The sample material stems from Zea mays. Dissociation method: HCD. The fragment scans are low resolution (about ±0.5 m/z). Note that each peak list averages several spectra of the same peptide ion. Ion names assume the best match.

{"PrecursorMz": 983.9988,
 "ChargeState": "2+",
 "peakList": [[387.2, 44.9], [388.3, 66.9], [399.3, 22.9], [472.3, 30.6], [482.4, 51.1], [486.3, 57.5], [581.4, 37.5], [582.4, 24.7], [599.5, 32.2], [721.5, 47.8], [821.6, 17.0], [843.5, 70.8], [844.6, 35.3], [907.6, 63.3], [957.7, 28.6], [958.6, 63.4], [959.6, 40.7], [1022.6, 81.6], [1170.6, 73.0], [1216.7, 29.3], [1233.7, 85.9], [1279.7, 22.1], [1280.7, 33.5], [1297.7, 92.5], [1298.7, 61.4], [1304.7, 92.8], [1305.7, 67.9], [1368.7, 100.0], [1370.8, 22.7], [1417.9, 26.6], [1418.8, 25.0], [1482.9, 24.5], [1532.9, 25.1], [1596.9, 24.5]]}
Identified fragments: 388.3 [y3 +NVR] | 721.5 [y6 +M(+15.99)SV] | 907.6 [y8 +SV] | 1022.6 [y9 +D] | 1297.7 [y11 +QF] | 1368.7 [y12 +A] | 1596.9 [y14 +DL] | 486.3 [b5] | 599.5 [b6 +L] | 1279.7 [y11-H2O] | 1280.7 [y11-NH3] | 581.4 [b6-H2O] | 1298.7 [y11+i]
Likeliest peptide: VASLDLAQFDSVM(+15.99)SVNVR
Confidence: fairly high, 90%
Other contenders: none in contention
PTMs: oxidation on M13 | Chemical formula: C84H139N23O29S | Theoretical neutral mass: 1965.9830 Da | Bond coverage: 8 of 17 | Order not shown by the fragments: V1-L4, Q8-F9, S11-V12, M13-V15, N16-R18